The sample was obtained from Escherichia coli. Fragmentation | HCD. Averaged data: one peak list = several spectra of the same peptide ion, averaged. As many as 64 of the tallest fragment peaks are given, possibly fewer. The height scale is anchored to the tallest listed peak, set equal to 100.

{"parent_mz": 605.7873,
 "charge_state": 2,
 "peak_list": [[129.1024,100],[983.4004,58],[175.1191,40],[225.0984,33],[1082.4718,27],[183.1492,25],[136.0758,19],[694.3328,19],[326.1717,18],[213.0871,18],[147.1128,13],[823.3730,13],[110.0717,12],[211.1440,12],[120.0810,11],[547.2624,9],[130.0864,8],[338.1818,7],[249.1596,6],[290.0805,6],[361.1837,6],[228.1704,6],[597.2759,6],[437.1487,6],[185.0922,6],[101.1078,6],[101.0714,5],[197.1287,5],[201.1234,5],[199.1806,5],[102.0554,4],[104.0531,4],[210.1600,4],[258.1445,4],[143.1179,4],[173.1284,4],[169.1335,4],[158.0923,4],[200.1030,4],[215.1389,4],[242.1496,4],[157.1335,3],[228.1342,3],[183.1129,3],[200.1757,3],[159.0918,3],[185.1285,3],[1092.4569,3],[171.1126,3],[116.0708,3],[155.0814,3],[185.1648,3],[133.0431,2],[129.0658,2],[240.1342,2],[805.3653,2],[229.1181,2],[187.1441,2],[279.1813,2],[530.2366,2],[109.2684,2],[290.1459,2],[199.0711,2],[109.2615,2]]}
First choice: KVC[Carbamidomethyl]EFWADR (99%)
Modified residues: carbamidomethylation on C3
Formula: C54H79N15O15S
Share of listed intensity explained: 40%
Cleavages seen: 8 of 8
Protein match: Trehalose-6-phosphate hydrolase (treC, P28904)
Protein positions: 184-192
Species: Escherichia coli
Labelled peaks: 983.4004 = y7, 175.1191 = y1, 1082.4718 = y8, 694.3328 = y5, 823.3730 = y6, 211.1440 = b2-NH3, 120.0810 = F immonium, 547.2624 = y4, 361.1837 = y3, 228.1704 = b2, 597.2759 = parent-NH3++, 437.1487 = int C[Carbamidomethyl]EF, 101.1078 = a1, 102.0554 = E immonium, 210.1600 = b2-H2O, 158.0923 = y1-NH3, 200.1757 = a2, 159.0918 = W immonium, 133.0431 = C(cam) immonium, 805.3653 = y6-H2O, 530.2366 = y4-NH3, 290.1459 = y2